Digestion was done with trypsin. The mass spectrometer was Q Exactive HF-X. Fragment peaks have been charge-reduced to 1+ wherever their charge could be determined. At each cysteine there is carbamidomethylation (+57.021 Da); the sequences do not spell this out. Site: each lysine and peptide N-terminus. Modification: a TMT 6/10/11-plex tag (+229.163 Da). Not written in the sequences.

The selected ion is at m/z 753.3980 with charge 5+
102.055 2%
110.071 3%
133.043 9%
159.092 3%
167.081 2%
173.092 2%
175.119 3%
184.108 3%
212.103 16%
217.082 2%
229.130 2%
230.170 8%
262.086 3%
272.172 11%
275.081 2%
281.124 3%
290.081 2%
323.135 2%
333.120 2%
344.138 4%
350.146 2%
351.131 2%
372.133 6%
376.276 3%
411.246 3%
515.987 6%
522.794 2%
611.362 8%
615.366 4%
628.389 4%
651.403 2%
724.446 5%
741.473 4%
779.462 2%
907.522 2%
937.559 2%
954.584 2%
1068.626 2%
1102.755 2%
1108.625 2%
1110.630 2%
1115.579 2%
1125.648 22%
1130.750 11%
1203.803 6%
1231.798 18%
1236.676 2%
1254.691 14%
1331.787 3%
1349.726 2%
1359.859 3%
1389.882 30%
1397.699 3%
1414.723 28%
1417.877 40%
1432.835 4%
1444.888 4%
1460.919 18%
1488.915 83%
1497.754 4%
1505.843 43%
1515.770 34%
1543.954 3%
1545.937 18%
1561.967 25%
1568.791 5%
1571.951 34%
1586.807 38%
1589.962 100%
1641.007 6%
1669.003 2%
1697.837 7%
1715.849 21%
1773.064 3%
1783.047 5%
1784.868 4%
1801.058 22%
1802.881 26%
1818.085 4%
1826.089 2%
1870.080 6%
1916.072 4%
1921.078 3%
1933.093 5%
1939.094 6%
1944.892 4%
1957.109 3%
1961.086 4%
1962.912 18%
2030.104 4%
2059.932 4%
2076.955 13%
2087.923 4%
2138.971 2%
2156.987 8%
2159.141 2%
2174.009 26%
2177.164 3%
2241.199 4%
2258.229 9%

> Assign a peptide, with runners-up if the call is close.
KKGETWATPNCSEATCEGNNVISLRPR
Confidence: very strong

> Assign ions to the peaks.
y(1) at 175.119, y(2) at 272.172, y(5) at 628.389, y(6) at 741.473, y(8) at 954.584, y(9) at 1068.626, y(10) at 1125.648, y(11) at 1254.691, y(12) at 1414.723, y(13) at 1515.770, y(14) at 1586.807, y(15) at 1715.849, y(16) at 1802.881, y(17) at 1962.912, y(18) at 2076.955, y(19) at 2174.009, b(4) at 1130.750, b(5) at 1231.798, b(6) at 1417.877, b(7) at 1488.915, b(8) at 1589.962, b(10) at 1801.058, b(11) at 1961.086, b(13) at 2177.164, y(3)-NH3 at 411.246, y(5)-NH3 at 611.362, y(6)-NH3 at 724.446, y(8)-NH3 at 937.559, y(10)-NH3 at 1108.625, y(11)-H2O at 1236.676, y(12)-NH3 at 1397.699, y(13)-H2O at 1497.754, y(14)-H2O at 1568.791, y(15)-H2O at 1697.837, y(16)-H2O at 1784.868, y(17)-H2O at 1944.892, y(18)-NH3 at 2059.932, y(19)-NH3 at 2156.987, b(8)-H2O at 1571.951, b(9)-H2O at 1669.003, b(10)-H2O at 1783.047, b(12)-H2O at 2030.104, b(13)-H2O at 2159.141, a(4) at 1102.755, a(5) at 1203.803, a(6) at 1389.882, a(7) at 1460.919, a(8) at 1561.967, a(10) at 1773.064, a(11) at 1933.093, int. AT at 173.092, int. PN-CO at 184.108, int. PN at 212.103, int. SE at 217.082, int. TC at 262.086, int. NC at 275.081, int. CE at 290.081, int. ATC at 333.120, int. PNC at 372.133, imm. E at 102.055, imm. C(cam) at 133.043, imm. W at 159.092, whole tag at 230.170

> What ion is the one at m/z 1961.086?
Identity of m/z 1961.086: b(11) - the first 11 residues (KKGETWATPNC), charge 1+.